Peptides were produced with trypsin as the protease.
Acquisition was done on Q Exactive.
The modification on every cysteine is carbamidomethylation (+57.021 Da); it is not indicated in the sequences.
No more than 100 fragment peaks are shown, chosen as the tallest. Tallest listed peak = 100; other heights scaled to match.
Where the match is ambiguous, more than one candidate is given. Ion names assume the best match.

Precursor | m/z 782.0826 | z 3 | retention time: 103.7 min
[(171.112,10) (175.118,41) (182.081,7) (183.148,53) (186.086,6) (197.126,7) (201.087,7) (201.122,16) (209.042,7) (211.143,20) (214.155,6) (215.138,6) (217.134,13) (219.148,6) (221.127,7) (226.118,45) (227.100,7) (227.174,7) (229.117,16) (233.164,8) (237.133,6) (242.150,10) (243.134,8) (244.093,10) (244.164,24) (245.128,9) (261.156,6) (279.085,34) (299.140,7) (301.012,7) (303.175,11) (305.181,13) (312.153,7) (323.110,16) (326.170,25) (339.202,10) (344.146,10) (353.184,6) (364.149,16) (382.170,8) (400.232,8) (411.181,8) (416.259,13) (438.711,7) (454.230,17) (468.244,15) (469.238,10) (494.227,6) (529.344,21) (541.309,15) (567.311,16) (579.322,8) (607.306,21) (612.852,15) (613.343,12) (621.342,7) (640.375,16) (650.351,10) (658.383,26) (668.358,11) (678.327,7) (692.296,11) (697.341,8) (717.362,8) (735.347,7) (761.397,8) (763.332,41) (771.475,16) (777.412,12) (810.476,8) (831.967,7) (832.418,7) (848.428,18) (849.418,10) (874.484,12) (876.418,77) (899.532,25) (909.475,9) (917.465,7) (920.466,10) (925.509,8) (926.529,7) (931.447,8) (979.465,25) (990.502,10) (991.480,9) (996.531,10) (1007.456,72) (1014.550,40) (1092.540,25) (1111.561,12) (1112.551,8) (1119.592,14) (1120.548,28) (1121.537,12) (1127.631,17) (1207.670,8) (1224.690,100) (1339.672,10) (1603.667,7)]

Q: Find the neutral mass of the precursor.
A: By the relation M = (m/z − 1.00728) × 3, M is 2343.226 Da.

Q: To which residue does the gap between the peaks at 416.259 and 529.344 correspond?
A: Gap of 113.085 observed, consistent with residue mass 113.084 for leucine or isoleucine (L/I).

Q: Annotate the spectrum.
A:
175.118: y1
303.175: y2
416.259: y3
529.344: y4
658.383: y5
771.475: y6
899.532: y7
1014.550: y8
1127.631: y9
1224.690: y10
612.852: y10(2+)
692.296: b6
763.332: b7
382.170: b7(2+)
876.418: b8
438.711: b8(2+)
1007.456: b9
1120.548: b10
640.375: y5-H2O
996.531: y8-H2O
1207.670: y10-NH3
848.428: a8
979.465: a9
1092.540: a10
326.170: internal PLD
454.230: internal PLDQ
567.311: internal PLDQL

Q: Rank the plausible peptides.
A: DRSGFEALMLPLDQLELLQR (99%)

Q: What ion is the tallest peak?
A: m/z 1224.690: y10, the last 10 residues (PLDQLELLQR), charge 1+.

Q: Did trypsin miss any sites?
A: 1, on the C-terminal side of R2.

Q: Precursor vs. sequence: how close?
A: The error is +0.1 ppm relative to the theoretical m/z of 782.0825.